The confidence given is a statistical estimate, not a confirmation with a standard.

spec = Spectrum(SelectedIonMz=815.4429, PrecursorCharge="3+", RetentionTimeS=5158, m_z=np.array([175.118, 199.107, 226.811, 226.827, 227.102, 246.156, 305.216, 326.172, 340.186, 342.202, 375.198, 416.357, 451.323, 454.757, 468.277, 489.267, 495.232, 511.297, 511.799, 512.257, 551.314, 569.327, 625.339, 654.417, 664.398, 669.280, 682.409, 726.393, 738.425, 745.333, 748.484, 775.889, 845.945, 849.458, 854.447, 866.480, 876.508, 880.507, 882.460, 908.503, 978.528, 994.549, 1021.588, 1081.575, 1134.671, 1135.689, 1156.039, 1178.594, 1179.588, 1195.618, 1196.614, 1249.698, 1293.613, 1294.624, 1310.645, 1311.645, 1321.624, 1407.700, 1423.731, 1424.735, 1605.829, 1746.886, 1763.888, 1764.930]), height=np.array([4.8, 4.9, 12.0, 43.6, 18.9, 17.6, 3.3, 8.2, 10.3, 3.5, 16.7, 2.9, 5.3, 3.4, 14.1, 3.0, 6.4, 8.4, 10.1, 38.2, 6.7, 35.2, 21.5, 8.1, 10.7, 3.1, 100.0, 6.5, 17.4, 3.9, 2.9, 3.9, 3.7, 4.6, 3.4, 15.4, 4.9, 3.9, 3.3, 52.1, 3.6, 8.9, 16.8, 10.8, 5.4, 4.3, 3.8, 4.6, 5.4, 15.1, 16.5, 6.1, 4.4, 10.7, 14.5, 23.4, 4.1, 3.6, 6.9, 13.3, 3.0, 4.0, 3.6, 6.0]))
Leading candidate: [TMTpro]-YTLPELLDNSQQLIHEAR, probability 0.99
Modifications: a TMTpro tag on the N-terminus
Monoisotopic mass: 2443.3032 Da
Neutral mass: 2443.307 Da
Interpreted peaks:
175.118,y1
199.107,internal-PE-CO
227.102,internal-PE
246.156,y2
305.216,intact tag
340.186,internal-LPE
342.202,internal-LLD
375.198,y3
468.277,b1
495.232,y4-NH3
512.257,y4
551.314,b2-H2O
569.327,b2
625.339,y5
654.417,a3
664.398,b3-H2O
682.409,b3
738.425,y6
849.458,y7-NH3
866.480,y7
880.507,a5
908.503,b5
994.549,y8
1021.588,b6
1081.575,y9
1134.671,b7
1178.594,y10-NH3
1179.588,y10-NH3 iso1
1195.618,y10
1196.614,y10 iso1
1249.698,b8
1293.613,y11-NH3
1310.645,y11
1423.731,y12

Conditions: Peptides were produced with trypsin as the protease. Instrument: Orbitrap Fusion Lumos.